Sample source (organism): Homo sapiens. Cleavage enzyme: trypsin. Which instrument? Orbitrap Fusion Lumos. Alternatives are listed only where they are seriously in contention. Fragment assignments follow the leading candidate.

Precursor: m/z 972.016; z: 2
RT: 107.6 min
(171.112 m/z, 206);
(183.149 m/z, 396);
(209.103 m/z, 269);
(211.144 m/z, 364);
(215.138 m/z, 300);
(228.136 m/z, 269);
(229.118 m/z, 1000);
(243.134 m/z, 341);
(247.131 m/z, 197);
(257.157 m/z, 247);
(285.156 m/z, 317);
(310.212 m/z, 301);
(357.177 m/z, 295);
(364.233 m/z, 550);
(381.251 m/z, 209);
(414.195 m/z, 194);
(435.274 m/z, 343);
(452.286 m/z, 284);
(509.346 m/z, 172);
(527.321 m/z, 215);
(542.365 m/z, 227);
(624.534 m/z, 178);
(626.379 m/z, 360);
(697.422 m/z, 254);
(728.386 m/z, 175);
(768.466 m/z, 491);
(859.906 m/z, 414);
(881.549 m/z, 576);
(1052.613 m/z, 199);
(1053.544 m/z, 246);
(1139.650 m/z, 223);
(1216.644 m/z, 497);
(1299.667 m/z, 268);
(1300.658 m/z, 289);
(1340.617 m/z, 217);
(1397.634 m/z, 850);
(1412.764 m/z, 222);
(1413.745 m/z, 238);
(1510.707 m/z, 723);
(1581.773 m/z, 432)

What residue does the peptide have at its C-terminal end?
The residue is valine (V).

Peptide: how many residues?
It has 20 residues.

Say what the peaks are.
247.131,y2 +EV
527.321,b5
697.422,b7 +VA
768.466,b8 +A
881.549,b9 +I
1052.613,b11 +NG
1139.650,b12 +S
1299.667,b13 +C(cam)
1412.764,b14 +L
229.118,y2-18
228.136,LGG internal
285.156,ING internal
310.212,PIV internal
357.177,GGLE internal
381.251,PIVA internal
452.286,PIVAA internal

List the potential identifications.
STKPIVAAINGSC(cam)LGGGLEV - confident, 99%